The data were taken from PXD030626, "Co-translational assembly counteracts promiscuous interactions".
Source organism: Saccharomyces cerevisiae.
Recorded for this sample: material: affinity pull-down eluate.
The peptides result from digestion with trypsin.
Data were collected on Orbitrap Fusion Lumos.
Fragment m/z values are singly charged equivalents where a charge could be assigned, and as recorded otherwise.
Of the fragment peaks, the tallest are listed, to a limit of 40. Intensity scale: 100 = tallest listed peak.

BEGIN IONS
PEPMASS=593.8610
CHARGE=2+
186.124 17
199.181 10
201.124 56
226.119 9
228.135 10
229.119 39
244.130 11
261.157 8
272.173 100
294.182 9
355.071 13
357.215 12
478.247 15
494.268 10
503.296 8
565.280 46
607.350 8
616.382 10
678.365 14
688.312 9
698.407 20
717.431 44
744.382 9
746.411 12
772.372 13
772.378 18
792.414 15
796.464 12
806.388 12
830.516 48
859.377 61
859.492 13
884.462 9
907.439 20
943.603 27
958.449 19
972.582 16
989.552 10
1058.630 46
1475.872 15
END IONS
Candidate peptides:
- KDILTINLTR (confident, 99%)
Mods: none
Molecular formula: C52H95N15O16
Intensity explained: 25%
Cleavages seen: 6 of 9
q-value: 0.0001
From protein: COPII coat assembly protein SEC16 (SEC16, P48415)
Position in protein: 1371-1380
Taxon: Saccharomyces cerevisiae
Annotation:
830.516  y7
1058.630  y9
717.431  y6
943.603  y8
357.215  b3
244.130  b2
616.382  y5
226.119  b2-H2O
503.296  y4